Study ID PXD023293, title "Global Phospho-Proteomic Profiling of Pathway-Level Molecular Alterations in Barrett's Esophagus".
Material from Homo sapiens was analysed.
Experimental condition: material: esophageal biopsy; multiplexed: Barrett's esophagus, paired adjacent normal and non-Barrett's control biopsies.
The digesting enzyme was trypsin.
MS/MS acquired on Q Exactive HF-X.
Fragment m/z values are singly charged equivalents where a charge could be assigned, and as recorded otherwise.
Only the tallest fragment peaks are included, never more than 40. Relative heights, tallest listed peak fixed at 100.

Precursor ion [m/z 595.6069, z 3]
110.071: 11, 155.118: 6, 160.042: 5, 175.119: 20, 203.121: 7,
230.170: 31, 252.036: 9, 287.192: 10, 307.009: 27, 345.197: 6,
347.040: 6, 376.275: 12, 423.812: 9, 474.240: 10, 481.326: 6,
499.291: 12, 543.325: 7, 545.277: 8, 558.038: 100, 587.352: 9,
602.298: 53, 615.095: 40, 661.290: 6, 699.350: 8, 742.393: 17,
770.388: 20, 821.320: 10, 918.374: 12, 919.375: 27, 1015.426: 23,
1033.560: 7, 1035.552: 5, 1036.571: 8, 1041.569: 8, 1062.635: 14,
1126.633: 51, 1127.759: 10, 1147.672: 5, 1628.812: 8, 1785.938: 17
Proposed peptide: (+229.16)-DEAGPAPPC(+57.02)MMHSR (very strong)
PTMs: a TMT 6/10/11-plex tag on the N-terminus and carbamidomethylation on C9
Molecular formula: C70[13C]4H118N21[15N]O23S3
Mass error: -1.0 ppm
Bonds covered: 10 of 13
Taxon: Homo sapiens
Measured neutral mass: 1783.799 Da
Order not fixed by the main ion series: M10-S13
Fragment matches: imm. H = 110.071, y1 = 175.119, whole tag = 230.170, b1 = 345.197, b2 = 474.240, b3 = 545.277, b4 = 602.298, y5 = 661.290, b5 = 699.350, a6 = 742.393, b6 = 770.388, y6 = 821.320, y7 = 918.374, y8 = 1015.426